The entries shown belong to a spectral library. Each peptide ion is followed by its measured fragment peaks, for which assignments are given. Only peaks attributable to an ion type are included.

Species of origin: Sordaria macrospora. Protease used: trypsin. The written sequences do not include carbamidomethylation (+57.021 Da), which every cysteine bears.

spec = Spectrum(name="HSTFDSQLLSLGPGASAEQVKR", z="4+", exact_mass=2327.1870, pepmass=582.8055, peaks={803.33: (100.0, "b7"), 1042.57: (82.8, "y10"), 817.45: (82.3, "y7"), 916.41: (65.4, "b8"), 588.24: (40.0, "b5"), 785.32: (33.0, "b7-H2O"), 945.51: (32.2, "y9"), 730.42: (29.5, "y6"), 1299.70: (23.9, "y13"), 1412.78: (19.0, "y14"), 201.12: (17.4, "int. LS"), 175.12: (16.5, "y1"), 1212.66: (15.3, "y12"), 675.27: (14.3, "b6"), 657.26: (13.7, "b6-H2O"), 659.39: (12.2, "y5"), 898.40: (11.3, "b8-H2O"), 1098.51: (11.0, "b10-H2O"), 212.10: (10.3, "int. GPG"), 1043.56: (10.1, "y20-H2O^2"), 530.34: (9.7, "y4"), 283.14: (8.6, "int. GPGA"), 225.10: (7.2, "b2"), 226.12: (6.3, "int. PGA"), 473.21: (6.1, "b4"), 216.10: (4.0, "int. SQ"), 258.15: (3.6, "int. SLG"), 393.16: (3.6, "b7-H2O^2"), 303.21: (3.1, "y2"), 326.15: (3.1, "b3"), 198.09: (2.9, "int. SQ-H2O"), 402.28: (2.7, "y3")})
ID confidence: confident, 99%

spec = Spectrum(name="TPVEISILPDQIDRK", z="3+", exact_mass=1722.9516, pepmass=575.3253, peaks={871.46: (100.0, "y7"), 609.32: (22.8, "b6-H2O"), 659.38: (22.4, "y5"), 436.23: (20.6, "y7^2"), 774.41: (19.0, "y6"), 326.17: (14.4, "int. PVE"), 722.41: (14.2, "b7-H2O"), 303.21: (12.7, "y2"), 984.55: (11.3, "y8"), 627.33: (10.1, "b6"), 427.22: (9.5, "b4"), 171.11: (9.4, "a2"), 439.26: (8.5, "int. PVEI"), 201.12: (8.2, "int. IS"), 229.12: (7.5, "int. VE"), 540.30: (7.3, "b5"), 213.09: (7.2, "int. PD"), 169.13: (6.8, "int. PV-CO"), 298.18: (6.7, "b3"), 531.33: (6.3, "y4"), 197.13: (6.1, "int. PV"), 199.11: (6.0, "b2"), 418.24: (6.0, "y3"), 341.15: (5.3, "int. PDQ"), 854.43: (4.8, "y7-NH3"), 642.35: (4.6, "y5-NH3"), 492.78: (4.5, "y8^2"), 740.41: (4.0, "b7"), 296.20: (4.0, "int. ISI-H2O"), 330.16: (3.1, "int. EIS"), 129.10: (3.0, "y1-H2O"), 312.16: (2.8, "int. EIS-H2O"), 522.29: (2.6, "b5-H2O"), 173.13: (2.4, "int. IS-CO"), 185.09: (2.2, "int. PD-CO"), 280.16: (2.2, "b3-H2O"), 757.39: (2.1, "y6-NH3"), 512.31: (2.0, "a5"), 526.29: (1.8, "int. PVEIS"), 725.36: (1.7, "int. PDQIDR"), 443.25: (1.7, "int. EISI"), 1097.63: (1.6, "y9"), 314.21: (1.5, "int. ISI"), 835.49: (1.4, "b8-H2O"), 321.68: (1.4, "y5-NH3^2")})
ID confidence: confident, 99%